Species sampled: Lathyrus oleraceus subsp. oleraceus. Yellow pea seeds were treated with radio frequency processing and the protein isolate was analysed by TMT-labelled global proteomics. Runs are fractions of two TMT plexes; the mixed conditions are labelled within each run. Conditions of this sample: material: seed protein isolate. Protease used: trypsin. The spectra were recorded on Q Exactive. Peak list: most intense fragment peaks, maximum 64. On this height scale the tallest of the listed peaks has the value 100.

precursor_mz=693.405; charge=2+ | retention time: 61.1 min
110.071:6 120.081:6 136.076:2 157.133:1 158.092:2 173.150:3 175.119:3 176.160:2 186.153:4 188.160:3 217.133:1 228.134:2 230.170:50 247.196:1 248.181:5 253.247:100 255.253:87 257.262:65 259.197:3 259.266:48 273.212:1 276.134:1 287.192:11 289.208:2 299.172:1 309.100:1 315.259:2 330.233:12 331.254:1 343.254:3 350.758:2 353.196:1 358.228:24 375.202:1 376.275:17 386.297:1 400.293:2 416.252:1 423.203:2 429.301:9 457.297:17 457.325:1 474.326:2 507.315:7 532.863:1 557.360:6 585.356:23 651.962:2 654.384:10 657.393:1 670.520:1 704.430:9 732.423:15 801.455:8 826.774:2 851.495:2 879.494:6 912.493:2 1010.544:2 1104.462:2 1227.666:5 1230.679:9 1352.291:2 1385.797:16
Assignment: (+229.16)-GAVQFFMK(+229.16) (99%)
Calculated mass: 1384.7943 Da
Share of listed intensity explained: 40%
Protein match: Hsp70-Hsp90 organizing protein 2 (KIW84_025240, A0A9D4YIN8)
Protein positions: 466-473
Protein's organism: Pisum sativum
Observed mass: 1384.795 Da
Peak identities:
y1+ 376.28
y2+ 507.32
y3+ 654.38
y4+ 801.46
b1+ 287.19
b2+ 358.23
b3+ 457.30
b4+ 585.36
b5+ 732.42
b6+ 879.49
a1+ 259.20
a2+ 330.23
a3+ 429.30
a4+ 557.36
a5+ 704.43
a6+ 851.50
precursor+ 1385.80
int. AVQ 299.17
int. VQF 375.20
int. QFF 423.20
imm. F 120.08
intact tag 230.17